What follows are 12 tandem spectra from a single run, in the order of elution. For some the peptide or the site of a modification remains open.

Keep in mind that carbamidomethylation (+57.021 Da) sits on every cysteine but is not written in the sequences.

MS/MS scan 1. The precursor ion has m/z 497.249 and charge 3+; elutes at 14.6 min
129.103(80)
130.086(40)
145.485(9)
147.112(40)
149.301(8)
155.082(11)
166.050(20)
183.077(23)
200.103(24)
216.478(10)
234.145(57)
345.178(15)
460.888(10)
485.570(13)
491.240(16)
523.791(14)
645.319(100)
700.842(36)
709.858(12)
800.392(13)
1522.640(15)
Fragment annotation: 147.112 [y_1 +K] | 234.145 [y_2 +S] | 645.319 [y_11 2+] | 200.103 [b_2 +AQ] | 129.103 [y_1-H2O] | 130.086 [y_1-NH3] | 345.178 [y_3-H2O] | 700.842 [y_12-NH3 2+] | 183.077 [b_2-NH3] | 491.240 [prec-NH3 3+]
Candidate: AQDEAQREVVESK as its M+1 isotope, probability 0.90
Intensity explained: 76% | Order taken from the database: A1-Q2, D3-E11

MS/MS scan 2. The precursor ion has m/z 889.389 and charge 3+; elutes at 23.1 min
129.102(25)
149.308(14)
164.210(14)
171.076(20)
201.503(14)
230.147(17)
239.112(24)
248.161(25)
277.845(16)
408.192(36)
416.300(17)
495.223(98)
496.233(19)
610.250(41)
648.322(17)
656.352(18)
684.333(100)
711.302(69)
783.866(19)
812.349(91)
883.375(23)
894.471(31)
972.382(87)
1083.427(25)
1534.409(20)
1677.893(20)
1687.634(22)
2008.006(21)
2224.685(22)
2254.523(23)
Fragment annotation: 248.161 [y_2 +TK] | 408.192 [y_3 +C] | 495.223 [y_4 +S] | 610.250 [y_5 +D] | 711.302 [y_6 +T] | 812.349 [y_7 +T] | 972.382 [y_8 +C] | 684.333 [b_7] | 894.471 [b_9 +PI] | 129.102 [y_1-H2O] | 230.147 [y_2-H2O] | 239.112 [y_4-H2O 2+] | 171.076 [b_2-H2O] | 883.375 [prec-NH3 3+]
Candidate: STGVTHTPINVDDNNQCTTDSCTK as its M+1 isotope, probability 0.85
Intensity explained: 70% | Order taken from the database: S1-T7, P8-I9, N10-Q16, T23-K24

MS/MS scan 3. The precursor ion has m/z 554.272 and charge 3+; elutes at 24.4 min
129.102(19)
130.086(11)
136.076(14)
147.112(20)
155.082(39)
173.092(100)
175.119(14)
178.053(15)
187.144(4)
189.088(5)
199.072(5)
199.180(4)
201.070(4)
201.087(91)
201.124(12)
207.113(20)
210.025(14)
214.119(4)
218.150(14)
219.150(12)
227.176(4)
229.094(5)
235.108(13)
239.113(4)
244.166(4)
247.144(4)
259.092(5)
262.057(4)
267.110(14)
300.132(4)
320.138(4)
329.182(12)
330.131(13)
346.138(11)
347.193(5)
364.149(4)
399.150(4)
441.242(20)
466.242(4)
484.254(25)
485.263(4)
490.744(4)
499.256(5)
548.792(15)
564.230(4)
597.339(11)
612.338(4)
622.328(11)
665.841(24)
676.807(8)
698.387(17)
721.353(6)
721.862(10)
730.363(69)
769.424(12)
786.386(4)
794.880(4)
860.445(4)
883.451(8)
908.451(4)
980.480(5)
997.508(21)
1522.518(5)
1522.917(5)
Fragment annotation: 147.112 [y_1 +K] | 218.150 [y_2 +A] | 347.193 [y_3 +E] | 484.254 [y_4 +H] | 597.339 [y_5 +I] | 698.387 [y_6 +T] | 769.424 [y_7 +A] | 883.451 [y_8 +N] | 997.508 [y_9 +N] | 499.256 [y_9 2+] | 548.792 [y_10 2+ +V] | 622.328 [y_11 2+ +F] | 665.841 [y_12 2+ +S] | 730.363 [y_13 2+ +E] | 794.880 [y_14 2+ +E] | 201.087 [b_2 +AE] | 330.131 [b_3 +E] | 564.230 [b_5 +SF] | 129.102 [y_1-H2O] | 130.086 [y_1-NH3] | 201.124 [y_2-NH3] | 329.182 [y_3-H2O] | 466.242 [y_4-H2O] | 980.480 [y_9-NH3] | 490.744 [y_9-NH3 2+] | 721.353 [y_13-H2O 2+] | 721.862 [y_13-NH3 2+] | 786.386 [y_14-NH3 2+] | 399.150 [b_4-H2O] | 173.092 [a_2] | 207.113 [internal-SF-CO] | 214.119 [internal-VN] | 219.150 [internal-FV-CO] | 229.094 [internal-NN] | 235.108 [internal-SF] | 239.113 [internal-HE-CO] | 247.144 [internal-FV] | 259.092 [internal-EE] | 267.110 [internal-HE] | 300.132 [internal-NNA] | 346.138 [internal-ESF-H2O] | 364.149 [internal-ESF]
Candidate: AEESFVNNATIHEAK as its M+1 isotope, probability 0.99
Intensity explained: 78% | Order taken from the database: none

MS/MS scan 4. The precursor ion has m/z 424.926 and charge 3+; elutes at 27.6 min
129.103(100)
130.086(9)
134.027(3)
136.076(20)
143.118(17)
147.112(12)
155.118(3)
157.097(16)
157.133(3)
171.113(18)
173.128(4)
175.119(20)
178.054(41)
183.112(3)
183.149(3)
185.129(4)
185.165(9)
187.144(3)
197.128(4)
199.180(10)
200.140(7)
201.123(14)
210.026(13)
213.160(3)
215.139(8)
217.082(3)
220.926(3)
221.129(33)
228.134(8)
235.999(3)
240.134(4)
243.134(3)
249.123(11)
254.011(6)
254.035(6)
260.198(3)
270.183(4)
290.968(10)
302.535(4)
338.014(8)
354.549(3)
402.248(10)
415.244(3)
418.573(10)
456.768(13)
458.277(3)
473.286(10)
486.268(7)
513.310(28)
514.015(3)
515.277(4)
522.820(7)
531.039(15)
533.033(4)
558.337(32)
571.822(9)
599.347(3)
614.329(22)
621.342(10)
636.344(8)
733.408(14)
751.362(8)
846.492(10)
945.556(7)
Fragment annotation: 147.112 [y_1 +K] | 260.198 [y_2 +L] | 733.408 [y_6] | 846.492 [y_7 +I] | 945.556 [y_8 +V] | 473.286 [y_8 2+] | 522.820 [y_9 2+ +V] | 558.337 [y_10 2+ +A] | 157.097 [b_2 +GV] | 228.134 [b_3 +A] | 130.086 [y_1-NH3] | 415.244 [y_7-NH3 2+] | 599.347 [y_11-NH3 2+] | 129.103 [a_2] | 200.140 [a_3] | 270.183 [internal-VAV]
Candidate: GVAVVISEEKLK as its M+1 isotope, probability 0.99
Intensity explained: 35% | Order taken from the database: G1-V2, S7-K10

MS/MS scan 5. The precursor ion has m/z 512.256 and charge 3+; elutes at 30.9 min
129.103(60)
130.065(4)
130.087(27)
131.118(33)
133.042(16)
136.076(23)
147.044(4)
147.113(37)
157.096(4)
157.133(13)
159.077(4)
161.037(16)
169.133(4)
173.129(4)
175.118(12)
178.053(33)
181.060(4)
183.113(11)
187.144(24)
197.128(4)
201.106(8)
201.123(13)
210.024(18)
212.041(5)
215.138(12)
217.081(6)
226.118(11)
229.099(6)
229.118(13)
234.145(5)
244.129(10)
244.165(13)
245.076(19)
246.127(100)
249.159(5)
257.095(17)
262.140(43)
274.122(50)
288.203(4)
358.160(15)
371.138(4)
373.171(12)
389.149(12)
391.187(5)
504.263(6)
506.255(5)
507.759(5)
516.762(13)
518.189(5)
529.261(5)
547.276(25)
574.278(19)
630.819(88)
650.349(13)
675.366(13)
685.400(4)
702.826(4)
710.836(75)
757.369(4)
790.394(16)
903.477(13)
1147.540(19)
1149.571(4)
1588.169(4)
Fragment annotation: 147.113 [y_1 +K] | 262.140 [y_2 +D] | 391.187 [y_3 +E] | 547.276 [y_5 +GV] | 675.366 [y_6 +K] | 790.394 [y_7 +D] | 903.477 [y_8 +L] | 516.762 [y_9 2+ +E] | 1147.540 [y_10 +D] | 574.278 [y_10 2+] | 630.819 [y_11 2+ +I] | 710.836 [y_12 2+ +C] | 274.122 [b_2 +IC] | 129.103 [y_1-H2O] | 130.087 [y_1-NH3] | 244.129 [y_2-H2O] | 373.171 [y_3-H2O] | 529.261 [y_5-H2O] | 507.759 [y_9-H2O 2+] | 246.127 [a_2] | 157.096 [internal-GV] | 201.123 [internal-ID-CO] | 217.081 [internal-DE-CO] | 229.118 [internal-ID] | 245.076 [internal-DE] | 358.160 [internal-IDE] | 389.149 [internal-CID] | 518.189 [internal-CIDE] | 133.042 [imm C(cam)]
Candidate: ICIDELDKGVEDK as its M+1 isotope, probability 0.99
Intensity explained: 68% | Order taken from the database: G9-V10

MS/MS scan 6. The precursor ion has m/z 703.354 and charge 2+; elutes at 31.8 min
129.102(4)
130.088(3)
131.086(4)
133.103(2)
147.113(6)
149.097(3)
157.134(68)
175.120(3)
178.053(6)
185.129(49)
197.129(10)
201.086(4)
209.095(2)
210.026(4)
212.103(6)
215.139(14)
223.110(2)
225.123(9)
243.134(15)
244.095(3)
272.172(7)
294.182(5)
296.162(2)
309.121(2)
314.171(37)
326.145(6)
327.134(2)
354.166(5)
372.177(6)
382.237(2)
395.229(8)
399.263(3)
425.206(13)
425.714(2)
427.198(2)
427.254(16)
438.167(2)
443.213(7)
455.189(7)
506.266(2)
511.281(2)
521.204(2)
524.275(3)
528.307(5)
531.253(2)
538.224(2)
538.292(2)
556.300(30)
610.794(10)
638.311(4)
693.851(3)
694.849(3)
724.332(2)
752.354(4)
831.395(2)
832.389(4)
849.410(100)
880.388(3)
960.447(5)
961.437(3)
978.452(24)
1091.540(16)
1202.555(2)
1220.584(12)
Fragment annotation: 147.113 [y_1 +K] | 294.182 [y_2 +F] | 395.229 [y_3 +T] | 524.275 [y_4 +E] | 638.311 [y_5 +N] | 752.354 [y_6 +N] | 849.410 [y_7 +P] | 425.206 [y_7 2+] | 978.452 [y_8 +E] | 1091.540 [y_9 +L] | 1220.584 [y_10 +E] | 610.794 [y_10 2+] | 185.129 [b_2 +AI] | 314.171 [b_3 +E] | 427.254 [b_4 +L] | 556.300 [b_5 +E] | 129.102 [y_1-H2O] | 130.088 [y_1-NH3] | 506.266 [y_4-H2O] | 831.395 [y_7-H2O] | 832.389 [y_7-NH3] | 960.447 [y_8-H2O] | 296.162 [b_3-H2O] | 538.292 [b_5-H2O] | 157.134 [a_2] | 399.263 [a_4] | 528.307 [a_5] | 693.851 [prec-H2O 2+] | 212.103 [internal-PN] | 215.139 [internal-IE-CO] | 225.123 [internal-IE-H2O] | 243.134 [internal-IE] | 244.095 [internal-NE] | 326.145 [internal-PNN] | 354.166 [internal-ELE-H2O] | 372.177 [internal-ELE] | 455.189 [internal-EPNN]
Candidate: AIELEPNNETFK as its M+1 isotope, probability 0.99
Intensity explained: 86% | Order taken from the database: A1-I2

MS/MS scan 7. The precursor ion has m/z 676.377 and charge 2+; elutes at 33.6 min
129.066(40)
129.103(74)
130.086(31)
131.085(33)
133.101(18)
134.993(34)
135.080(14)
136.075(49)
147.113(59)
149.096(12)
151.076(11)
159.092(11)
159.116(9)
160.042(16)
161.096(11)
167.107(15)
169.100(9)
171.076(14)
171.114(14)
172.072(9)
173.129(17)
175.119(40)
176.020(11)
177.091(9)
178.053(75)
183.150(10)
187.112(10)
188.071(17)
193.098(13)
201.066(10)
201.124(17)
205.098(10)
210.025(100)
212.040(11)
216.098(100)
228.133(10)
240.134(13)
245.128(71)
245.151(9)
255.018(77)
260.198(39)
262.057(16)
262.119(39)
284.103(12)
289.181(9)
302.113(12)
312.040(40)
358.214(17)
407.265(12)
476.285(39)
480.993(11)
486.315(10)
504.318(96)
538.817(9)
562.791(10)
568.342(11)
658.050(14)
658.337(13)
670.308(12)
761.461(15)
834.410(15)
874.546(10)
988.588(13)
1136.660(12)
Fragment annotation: 147.113 [y_1 +K] | 260.198 [y_2 +L] | 407.265 [y_3 +F] | 504.318 [y_4 +P] | 761.461 [y_6 +EK] | 874.546 [y_7 +L] | 988.588 [y_8 +N] | 216.098 [b_2 +TN] | 129.103 [y_1-H2O] | 130.086 [y_1-NH3] | 358.214 [internal-PFL]
Candidate: TNFNLEKPFLK as its M+1 isotope, probability 0.99
Intensity explained: 29% | Order taken from the database: T1-N2, E6-K7

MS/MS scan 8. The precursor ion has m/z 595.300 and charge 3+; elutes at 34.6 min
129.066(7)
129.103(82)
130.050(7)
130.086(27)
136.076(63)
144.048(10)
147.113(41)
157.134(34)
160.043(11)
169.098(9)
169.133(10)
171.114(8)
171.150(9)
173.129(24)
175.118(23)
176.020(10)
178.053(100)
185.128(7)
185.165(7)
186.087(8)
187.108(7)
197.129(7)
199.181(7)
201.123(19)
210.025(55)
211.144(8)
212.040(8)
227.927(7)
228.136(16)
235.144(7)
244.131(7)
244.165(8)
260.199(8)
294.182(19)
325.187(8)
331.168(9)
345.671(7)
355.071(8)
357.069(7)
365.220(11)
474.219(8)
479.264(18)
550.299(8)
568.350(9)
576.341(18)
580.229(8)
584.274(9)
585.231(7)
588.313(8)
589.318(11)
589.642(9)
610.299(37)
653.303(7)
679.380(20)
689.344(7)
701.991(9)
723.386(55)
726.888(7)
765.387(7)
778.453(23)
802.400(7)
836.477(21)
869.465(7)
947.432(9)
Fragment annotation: 147.113 [y_1 +K] | 294.182 [y_2 +F] | 365.220 [y_3 +A] | 479.264 [y_4 +N] | 610.299 [y_5 +M] | 723.386 [y_6 +L] | 836.477 [y_7 +I] | 345.671 [b_6 2+] | 947.432 [b_8 +EQ] | 474.219 [b_8 2+] | 129.103 [y_1-H2O] | 130.086 [y_1-NH3] | 689.344 [y_12-H2O 2+]
Candidate: MKQTSNEQILMNAFK as its M+1 isotope, probability 0.99
Intensity explained: 32% | Order taken from the database: M1-N6, E7-Q8

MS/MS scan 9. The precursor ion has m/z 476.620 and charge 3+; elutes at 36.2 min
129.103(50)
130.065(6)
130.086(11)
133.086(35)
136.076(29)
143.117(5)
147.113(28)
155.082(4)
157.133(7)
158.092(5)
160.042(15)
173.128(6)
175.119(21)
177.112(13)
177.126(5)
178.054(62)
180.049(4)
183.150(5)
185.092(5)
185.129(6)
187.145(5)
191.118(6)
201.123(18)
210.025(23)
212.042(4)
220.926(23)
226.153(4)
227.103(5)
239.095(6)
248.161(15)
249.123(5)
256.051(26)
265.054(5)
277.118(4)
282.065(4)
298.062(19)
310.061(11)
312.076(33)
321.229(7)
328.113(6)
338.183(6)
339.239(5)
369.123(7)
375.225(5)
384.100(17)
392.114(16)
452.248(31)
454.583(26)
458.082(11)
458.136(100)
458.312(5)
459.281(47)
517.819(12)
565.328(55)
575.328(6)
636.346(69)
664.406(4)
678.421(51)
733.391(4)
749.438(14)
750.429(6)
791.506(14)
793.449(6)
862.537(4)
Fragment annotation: 175.119 [y_1 +R] | 338.183 [y_2 +Y] | 636.346 [y_5 +AIN] | 749.438 [y_6 +I] | 375.225 [y_6 2+] | 226.153 [b_2 +KP] | 339.239 [b_3 +L] | 565.328 [b_5 +PE] | 678.421 [b_6 +I] | 791.506 [b_7 +I] | 862.537 [b_8 +A] | 158.092 [y_1-NH3] | 321.229 [b_3-H2O] | 136.076 [imm Y]
Candidate: KPLPEIIAINYR as its M+1 isotope, probability 0.99
Intensity explained: 27% | Order taken from the database: K1-P2, P4-E5, I9-N10

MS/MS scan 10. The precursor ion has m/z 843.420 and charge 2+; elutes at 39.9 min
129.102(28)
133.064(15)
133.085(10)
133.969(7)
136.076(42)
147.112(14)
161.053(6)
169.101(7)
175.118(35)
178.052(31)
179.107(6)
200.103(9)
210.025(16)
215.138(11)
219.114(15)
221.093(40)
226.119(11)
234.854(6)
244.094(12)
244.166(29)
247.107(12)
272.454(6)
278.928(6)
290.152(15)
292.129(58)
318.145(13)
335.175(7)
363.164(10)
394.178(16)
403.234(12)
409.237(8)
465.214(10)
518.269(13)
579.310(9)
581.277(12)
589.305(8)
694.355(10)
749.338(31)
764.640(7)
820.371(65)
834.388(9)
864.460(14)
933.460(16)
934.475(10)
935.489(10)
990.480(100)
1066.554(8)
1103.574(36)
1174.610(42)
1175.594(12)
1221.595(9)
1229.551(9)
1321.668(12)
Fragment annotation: 175.118 [y_1 +R] | 518.269 [y_5] | 589.305 [y_6 +A] | 749.338 [y_7 +C] | 820.371 [y_8 +A] | 933.460 [y_9 +I] | 990.480 [y_10 +G] | 1103.574 [y_11 +L] | 1174.610 [y_12 +A] | 1321.668 [y_13 +F] | 221.093 [b_2 +YG] | 292.129 [b_3 +A] | 363.164 [b_4 +A] | 581.277 [b_6 +FA] | 694.355 [b_7 +L] | 864.460 [b_9 +GI] | 935.489 [b_10 +A] | 200.103 [internal-GAA] | 219.114 [internal-AF] | 290.152 [internal-AAF] | 403.234 [internal-AFAL] | 136.076 [imm Y]
Candidate: YGAAFALGIACAGTGQR as its M+2 isotope, probability 0.99
Intensity explained: 63% | Order taken from the database: Y1-G2, G13-Q16

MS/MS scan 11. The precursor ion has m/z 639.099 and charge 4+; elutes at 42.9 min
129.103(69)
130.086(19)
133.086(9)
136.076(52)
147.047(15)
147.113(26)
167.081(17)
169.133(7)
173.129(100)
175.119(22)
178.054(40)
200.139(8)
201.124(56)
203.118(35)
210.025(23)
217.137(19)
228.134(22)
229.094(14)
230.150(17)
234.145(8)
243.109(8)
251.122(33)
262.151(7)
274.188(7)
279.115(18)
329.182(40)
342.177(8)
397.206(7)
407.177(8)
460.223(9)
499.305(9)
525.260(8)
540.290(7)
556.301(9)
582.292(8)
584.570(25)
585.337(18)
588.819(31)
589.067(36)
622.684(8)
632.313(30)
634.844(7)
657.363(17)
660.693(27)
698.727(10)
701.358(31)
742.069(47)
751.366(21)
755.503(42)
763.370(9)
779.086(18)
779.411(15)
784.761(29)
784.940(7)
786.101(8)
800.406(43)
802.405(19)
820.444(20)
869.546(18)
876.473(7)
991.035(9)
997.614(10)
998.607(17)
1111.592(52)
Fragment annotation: 175.119 [y_1 +R] | 274.188 [y_2 +V] | 540.290 [y_4 +HE] | 800.406 [y_6 +PY] | 1111.592 [y_9 +PTL] | 556.301 [y_9 2+] | 622.684 [y_16 3+] | 660.693 [y_17 3+ +N] | 742.069 [y_19 3+ +ML] | 784.761 [y_20 3+ +Q] | 588.819 [y_20 4+] | 201.124 [b_2 +SL] | 329.182 [b_3 +Q] | 460.223 [b_4 +M] | 820.444 [b_15 2+] | 173.129 [a_2] | 342.177 [internal-LNN] | 136.076 [imm Y] | 589.067 [y_20 4+ isotope]
Candidate: SLQMLNNLANITKPTLPYHEVR as its M+1 isotope, probability 0.70; SLQMLNNLAN(deam)ITKPTLPYHEVR, probability 0.30
Either deamidation, or the instrument picked a heavier isotope.

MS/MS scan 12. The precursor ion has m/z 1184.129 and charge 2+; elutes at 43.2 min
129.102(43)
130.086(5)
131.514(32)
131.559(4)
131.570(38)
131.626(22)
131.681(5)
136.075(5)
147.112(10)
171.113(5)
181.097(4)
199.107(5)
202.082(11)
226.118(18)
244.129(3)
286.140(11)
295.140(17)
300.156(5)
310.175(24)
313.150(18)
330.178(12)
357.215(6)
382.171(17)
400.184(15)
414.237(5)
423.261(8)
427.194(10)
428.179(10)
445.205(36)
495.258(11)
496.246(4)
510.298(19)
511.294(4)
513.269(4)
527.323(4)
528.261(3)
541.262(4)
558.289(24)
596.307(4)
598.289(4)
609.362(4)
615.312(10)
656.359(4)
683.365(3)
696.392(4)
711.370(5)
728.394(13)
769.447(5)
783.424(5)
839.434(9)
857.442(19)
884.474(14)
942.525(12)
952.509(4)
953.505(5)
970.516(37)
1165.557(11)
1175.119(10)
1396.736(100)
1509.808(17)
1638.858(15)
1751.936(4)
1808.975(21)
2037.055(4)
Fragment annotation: 147.112 [y_1 +K] | 310.175 [y_2 +Y] | 423.261 [y_3 +L] | 510.298 [y_4 +S] | 609.362 [y_5 +V] | 696.392 [y_6 +S] | 783.424 [y_7 +S] | 884.474 [y_8 +T] | 1396.736 [y_13] | 1509.808 [y_14 +I] | 1638.858 [y_15 +E] | 1751.936 [y_16 +L] | 1808.975 [y_17 +G] | 2037.055 [y_19 +DL] | 202.082 [b_2 +SN] | 330.178 [b_3 +K] | 445.205 [b_4 +D] | 558.289 [b_5 +L] | 615.312 [b_6 +G] | 728.394 [b_7 +L] | 857.442 [b_8 +E] | 970.516 [b_9 +I] | 129.102 [y_1-H2O] | 130.086 [y_1-NH3] | 313.150 [b_3-NH3] | 427.194 [b_4-H2O] | 428.179 [b_4-NH3] | 541.262 [b_5-NH3] | 598.289 [b_6-NH3] | 711.370 [b_7-NH3] | 839.434 [b_8-H2O] | 952.509 [b_9-H2O] | 953.505 [b_9-NH3] | 942.525 [a_9] | 1175.119 [prec-NH3 2+] | 171.113 [internal-LG] | 181.097 [internal-PT-H2O] | 199.107 [internal-PT] | 244.129 [internal-KD] | 286.140 [internal-DLG] | 300.156 [internal-GLE] | 357.215 [internal-KDL] | 400.184 [internal-PTNS] | 414.237 [internal-KDLG] | 513.269 [internal-PTNSI] | 136.075 [imm Y]
Candidate: SNKDLGLEIPTNSITSSVSLYK as its M+1 isotope, probability 0.98
Intensity explained: 75% | Order taken from the database: S1-N2, P10-I14

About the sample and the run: The analysed material came from Dictyostelium discoideum. Recorded for this sample: strain: AX3; genotype: wild type; treatment: immunoprecipitation with anti-O-Ser-fucose antibody; extract: anti-FOS immunoprecipitate. The sample was digested using trypsin. Instrument = Q Exactive Plus; fragmentation = HCD.